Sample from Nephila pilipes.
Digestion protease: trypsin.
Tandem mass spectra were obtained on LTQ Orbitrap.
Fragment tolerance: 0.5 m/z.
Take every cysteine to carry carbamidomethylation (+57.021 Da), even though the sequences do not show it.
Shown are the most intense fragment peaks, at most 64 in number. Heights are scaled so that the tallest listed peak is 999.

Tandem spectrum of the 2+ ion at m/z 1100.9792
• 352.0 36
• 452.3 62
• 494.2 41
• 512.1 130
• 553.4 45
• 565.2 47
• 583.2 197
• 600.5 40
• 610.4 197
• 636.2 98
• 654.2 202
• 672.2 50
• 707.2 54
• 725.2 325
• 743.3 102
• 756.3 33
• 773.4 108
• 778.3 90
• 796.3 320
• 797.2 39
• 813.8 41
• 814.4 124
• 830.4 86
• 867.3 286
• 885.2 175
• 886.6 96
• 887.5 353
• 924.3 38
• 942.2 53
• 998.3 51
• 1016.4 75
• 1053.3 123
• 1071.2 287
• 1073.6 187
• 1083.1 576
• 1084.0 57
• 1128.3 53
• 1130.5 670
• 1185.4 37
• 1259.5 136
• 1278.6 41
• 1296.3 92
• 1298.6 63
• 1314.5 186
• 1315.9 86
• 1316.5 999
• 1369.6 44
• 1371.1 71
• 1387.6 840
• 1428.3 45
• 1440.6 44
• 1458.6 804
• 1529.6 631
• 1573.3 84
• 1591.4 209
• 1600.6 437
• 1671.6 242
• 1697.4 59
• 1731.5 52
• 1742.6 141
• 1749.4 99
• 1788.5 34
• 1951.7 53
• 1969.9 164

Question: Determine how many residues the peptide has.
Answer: 26 residues long.

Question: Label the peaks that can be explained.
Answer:
- y4, 452.3
- y5, 553.4
- y6, 610.4
- y7, 773.4
- y8, 830.4
- y9, 887.5
- y10, 1016.4
- y11, 1073.6
- y12, 1130.5
- y13, 1259.5
- y14, 1316.5
- y15, 1387.6
- y16, 1458.6
- y17, 1529.6
- y18, 1600.6
- y19, 1671.6
- y20, 1742.6
- b9, 672.2
- b10, 743.3
- b11, 814.4
- b12, 885.2
- b13, 942.2
- b15, 1128.3
- b16, 1185.4
- b17, 1314.5
- b19, 1428.3
- b20, 1591.4
- b24, 1969.9
- y10-18, 998.3
- y14-18, 1298.6
- y15-18, 1369.6
- y16-18, 1440.6
- b7-18, 512.1
- b8-18, 583.2
- b9-18, 654.2
- b10-18, 725.2
- b11-18, 796.3
- b12-18, 867.3
- b13-18, 924.3
- b22-18, 1731.5
- b24-18, 1951.7
- b11-18+i, 797.2

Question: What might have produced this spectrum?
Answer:
#1 EGGSGAAAAAAAGEGGEGGYGTGYGR [99%]

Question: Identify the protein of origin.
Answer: Major ampullate spidroin 3B variant 1 (MaSp3B1, A0A8X6QY90), residues 635 to 660.

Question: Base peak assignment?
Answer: Assignment for m/z 1316.5: y14, i.e. the last 14 residues (GEGGEGGYGTGYGR), charge 1+.